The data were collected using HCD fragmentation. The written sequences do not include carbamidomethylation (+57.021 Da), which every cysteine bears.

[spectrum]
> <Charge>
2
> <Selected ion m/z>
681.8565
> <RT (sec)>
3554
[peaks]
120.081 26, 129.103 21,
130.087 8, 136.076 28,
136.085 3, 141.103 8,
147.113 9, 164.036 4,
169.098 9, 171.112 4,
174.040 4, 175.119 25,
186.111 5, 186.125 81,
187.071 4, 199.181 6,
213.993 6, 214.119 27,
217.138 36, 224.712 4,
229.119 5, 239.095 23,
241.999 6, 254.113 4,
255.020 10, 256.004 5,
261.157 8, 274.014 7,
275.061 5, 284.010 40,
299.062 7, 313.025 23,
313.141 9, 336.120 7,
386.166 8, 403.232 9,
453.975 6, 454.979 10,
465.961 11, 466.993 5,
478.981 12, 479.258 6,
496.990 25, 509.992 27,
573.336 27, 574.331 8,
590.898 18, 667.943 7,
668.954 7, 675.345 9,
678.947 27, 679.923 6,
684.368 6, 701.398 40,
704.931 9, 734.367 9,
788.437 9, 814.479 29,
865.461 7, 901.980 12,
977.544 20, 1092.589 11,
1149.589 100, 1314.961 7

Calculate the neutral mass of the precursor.
By the relation M = (m/z − 1.00728) × 2, M is 1361.698 Da.

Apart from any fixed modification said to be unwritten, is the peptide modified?
No, there is none to report.

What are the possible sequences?
NVGDYIQAVLDR - very strong

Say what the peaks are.
1149.589 y_10; 186.125 a_2; 701.398 y_6; 814.479 y_7; 136.076 imm. Y; 573.336 y_5; 214.119 b_2; 175.119 y_1; 977.544 y_8; 403.232 y_3; 386.166 b_4; 336.120 GDY internal; 684.368 y_6-NH3; 229.119 LD internal; 254.113 b_3-NH3; 171.112 AV internal

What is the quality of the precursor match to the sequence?
Computed m/z 681.8542, giving +3.3 ppm error.

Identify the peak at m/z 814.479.
m/z 814.479 is y_7: the last 7 residues (IQAVLDR), charge 1+.

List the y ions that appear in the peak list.
y1, y3, y5, y6, y7, y8 and y10.